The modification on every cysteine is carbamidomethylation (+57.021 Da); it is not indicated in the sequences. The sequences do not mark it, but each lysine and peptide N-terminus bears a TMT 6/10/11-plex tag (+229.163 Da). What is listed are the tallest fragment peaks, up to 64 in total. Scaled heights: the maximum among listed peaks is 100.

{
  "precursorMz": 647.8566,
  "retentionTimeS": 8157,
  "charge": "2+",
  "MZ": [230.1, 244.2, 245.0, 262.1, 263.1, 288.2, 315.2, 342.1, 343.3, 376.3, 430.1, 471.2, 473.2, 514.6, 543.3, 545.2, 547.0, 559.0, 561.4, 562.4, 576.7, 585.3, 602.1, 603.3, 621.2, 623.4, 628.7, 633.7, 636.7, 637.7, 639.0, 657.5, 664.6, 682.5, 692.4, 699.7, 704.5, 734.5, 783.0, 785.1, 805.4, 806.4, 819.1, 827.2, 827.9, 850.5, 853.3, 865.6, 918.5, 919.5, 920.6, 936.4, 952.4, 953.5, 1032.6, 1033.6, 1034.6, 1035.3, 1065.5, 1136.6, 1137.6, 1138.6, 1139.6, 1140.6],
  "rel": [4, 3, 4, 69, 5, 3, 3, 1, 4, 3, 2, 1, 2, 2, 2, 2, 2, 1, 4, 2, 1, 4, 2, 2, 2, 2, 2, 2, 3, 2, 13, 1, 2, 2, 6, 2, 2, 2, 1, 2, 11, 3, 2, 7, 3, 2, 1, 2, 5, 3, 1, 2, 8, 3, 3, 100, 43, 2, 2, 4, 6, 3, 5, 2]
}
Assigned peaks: 1033.6 -> b7; 262.1 -> y2; 1034.6 -> b7 isotope; 639.0 -> parent-H2O^2; 805.4 -> b5; 952.4 -> y8; 692.4 -> b4; 918.5 -> b6; 561.4 -> b3; 343.3 -> b1; 585.3 -> y5-H2O; 953.5 -> y8 isotope; 806.4 -> b5 isotope; 315.2 -> a1; 919.5 -> b6 isotope; 244.2 -> y2-H2O; 734.5 -> y6; 430.1 -> b2; 562.4 -> b3 isotope
Suggested sequence: LSMMLLDSR (confidence 99%)
Modified residues: only the fixed ones | Chemical formula: C52[13C]4H100N13[15N]O16S2 | Precursor mass error: -0.1 ppm | Explained intensity: 73% | Species: Homo sapiens | Measured neutral mass: 1293.699 Da

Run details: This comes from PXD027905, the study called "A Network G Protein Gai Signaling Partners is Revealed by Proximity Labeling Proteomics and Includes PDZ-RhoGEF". This sample is of Homo sapiens origin. Digestion: trypsin. Instrument used: Orbitrap Fusion. Fragmentation used: CID. Low-resolution MS/MS; allow 0.5 m/z on fragment masses.